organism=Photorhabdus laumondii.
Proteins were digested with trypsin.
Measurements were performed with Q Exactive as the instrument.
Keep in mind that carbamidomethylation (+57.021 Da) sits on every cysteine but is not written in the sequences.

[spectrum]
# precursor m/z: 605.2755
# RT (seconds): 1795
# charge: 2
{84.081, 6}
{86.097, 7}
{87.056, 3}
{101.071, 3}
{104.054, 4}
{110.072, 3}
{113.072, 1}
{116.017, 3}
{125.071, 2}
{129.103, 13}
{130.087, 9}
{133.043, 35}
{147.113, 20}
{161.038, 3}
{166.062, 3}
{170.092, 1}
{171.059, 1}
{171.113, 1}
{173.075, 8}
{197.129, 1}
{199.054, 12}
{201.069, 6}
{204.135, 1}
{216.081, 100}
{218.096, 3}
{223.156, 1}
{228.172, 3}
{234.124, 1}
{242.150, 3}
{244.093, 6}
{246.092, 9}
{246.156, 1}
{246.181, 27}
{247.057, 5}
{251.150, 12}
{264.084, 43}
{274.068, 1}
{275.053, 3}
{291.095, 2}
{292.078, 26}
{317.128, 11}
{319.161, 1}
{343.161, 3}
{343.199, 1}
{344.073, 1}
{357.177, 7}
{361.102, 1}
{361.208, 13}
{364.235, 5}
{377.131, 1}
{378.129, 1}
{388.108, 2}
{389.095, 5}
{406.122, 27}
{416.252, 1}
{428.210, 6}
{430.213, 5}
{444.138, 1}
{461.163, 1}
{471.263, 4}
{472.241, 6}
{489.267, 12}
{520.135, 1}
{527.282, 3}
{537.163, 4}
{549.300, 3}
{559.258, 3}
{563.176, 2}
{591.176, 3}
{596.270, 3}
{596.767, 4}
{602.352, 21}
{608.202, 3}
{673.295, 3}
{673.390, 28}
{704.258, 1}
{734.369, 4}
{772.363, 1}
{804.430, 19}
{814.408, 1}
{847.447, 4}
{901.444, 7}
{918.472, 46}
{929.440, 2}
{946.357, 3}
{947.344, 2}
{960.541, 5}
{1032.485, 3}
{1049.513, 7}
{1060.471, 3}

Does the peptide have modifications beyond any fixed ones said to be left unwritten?
No, nothing to report.

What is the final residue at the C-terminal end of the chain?
The residue is lysine (K).

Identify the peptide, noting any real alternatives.
CMNMALQDVK
Confidence: confident

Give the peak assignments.
y8: 918.472
a2: 264.084
a1: 133.043
y6: 673.390
y2: 246.181
b3: 406.122
b2: 292.078
y5: 602.352
y1: 147.113
y7: 804.430
y1-H2O: 129.103
y3: 361.208
y4: 489.267
int. NMA: 317.128
int. MN: 246.092
y1-NH3: 130.087
y8-NH3: 901.444
int. LQD: 357.177
Imm-L/I: 86.097
y9: 1049.513
Imm-K-NH3: 84.081
y4-NH3: 472.241
int. QD: 244.093
int. ALQD: 428.210
int. NMAL: 430.213
b3-NH3: 389.095
Imm-M: 104.054
y4-H2O: 471.263
p-NH3(2+): 596.767
b4: 537.163
int. QDV: 343.161
p-H2O(2+): 596.270
b5-NH3: 591.176
b5: 608.202
b8-H2O: 946.357
Imm-Q: 101.071
Imm-N: 87.056
int. LQ: 242.150
int. MN-CO: 218.096
y9-NH3: 1032.485
y2-H2O: 228.172
b3-H2O: 388.108
b8-NH3: 947.344
int. MNM: 377.131
b2-H2O: 274.068
a3: 378.129
b4-NH3: 520.135
y3-H2O: 343.199
b6-NH3: 704.258

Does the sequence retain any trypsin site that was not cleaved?
The peptide contains none.

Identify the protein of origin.
3-oxoacyl-[acyl-carrier-protein] synthase 1 (fabB, A0A6L9JP37), residues 278 to 287.

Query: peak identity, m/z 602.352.
The peak at m/z 602.352 belongs to y5, i.e. the last 5 residues (LQDVK), charge 1+.

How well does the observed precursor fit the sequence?
Against the calculated m/z of 605.2749, the error is +1.0 ppm.